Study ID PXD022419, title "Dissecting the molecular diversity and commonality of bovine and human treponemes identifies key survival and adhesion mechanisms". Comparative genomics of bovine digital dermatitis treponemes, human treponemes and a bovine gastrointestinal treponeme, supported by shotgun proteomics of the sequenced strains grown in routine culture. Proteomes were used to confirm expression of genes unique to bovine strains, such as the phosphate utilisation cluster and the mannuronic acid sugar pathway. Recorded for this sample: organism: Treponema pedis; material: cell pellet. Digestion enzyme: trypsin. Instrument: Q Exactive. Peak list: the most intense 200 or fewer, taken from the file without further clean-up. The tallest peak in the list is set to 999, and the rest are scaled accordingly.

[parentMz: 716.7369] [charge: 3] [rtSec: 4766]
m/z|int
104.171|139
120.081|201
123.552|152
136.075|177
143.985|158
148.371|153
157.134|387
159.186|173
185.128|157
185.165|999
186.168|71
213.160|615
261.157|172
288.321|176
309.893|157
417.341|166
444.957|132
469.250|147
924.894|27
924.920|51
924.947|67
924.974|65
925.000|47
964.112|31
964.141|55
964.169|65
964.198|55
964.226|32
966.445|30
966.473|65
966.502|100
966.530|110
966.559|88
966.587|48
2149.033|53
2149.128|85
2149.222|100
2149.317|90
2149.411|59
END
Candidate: VIALESIDDLILAAIEAHNK, 0.60
Observed mass: 2147.189 Da
Peak labels:
| m/z | ion |
|---|---|
| 261.157 | y2 |
| 469.250 | y4 |
| 966.530 | y9 |
| 213.160 | b2 |
| 185.165 | a2 |
| 186.168 | a2 isotope |